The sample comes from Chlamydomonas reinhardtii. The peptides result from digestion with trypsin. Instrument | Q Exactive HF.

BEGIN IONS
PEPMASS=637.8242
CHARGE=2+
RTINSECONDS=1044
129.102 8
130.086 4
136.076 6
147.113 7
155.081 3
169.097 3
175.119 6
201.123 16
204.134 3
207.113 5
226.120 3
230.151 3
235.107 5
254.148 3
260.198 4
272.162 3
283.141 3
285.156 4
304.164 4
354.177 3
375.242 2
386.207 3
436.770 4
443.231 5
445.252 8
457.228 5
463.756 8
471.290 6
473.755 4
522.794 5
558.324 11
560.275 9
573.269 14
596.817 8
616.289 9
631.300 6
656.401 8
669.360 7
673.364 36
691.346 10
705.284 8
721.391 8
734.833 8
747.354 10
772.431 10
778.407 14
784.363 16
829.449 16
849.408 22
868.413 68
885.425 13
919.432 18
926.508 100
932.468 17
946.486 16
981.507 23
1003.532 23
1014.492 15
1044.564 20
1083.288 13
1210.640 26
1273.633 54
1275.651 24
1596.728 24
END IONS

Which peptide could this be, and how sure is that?
YANPGVLDQAAR - fairly confident

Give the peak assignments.
136.08 -> immonium Y | 175.12 -> y1 | 207.11 -> a2 | 235.11 -> b2 | 254.15 -> int(PGV) | 283.14 -> int(ANP) | 445.25 -> y4 | 463.76 -> y9++ | 560.28 -> y5 | 673.36 -> y6 | 772.43 -> y7 | 829.45 -> y8 | 926.51 -> y9

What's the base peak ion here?
The ion observed at m/z 926.508 is y9. It represents the last 9 residues (PGVLDQAAR), charge 1+.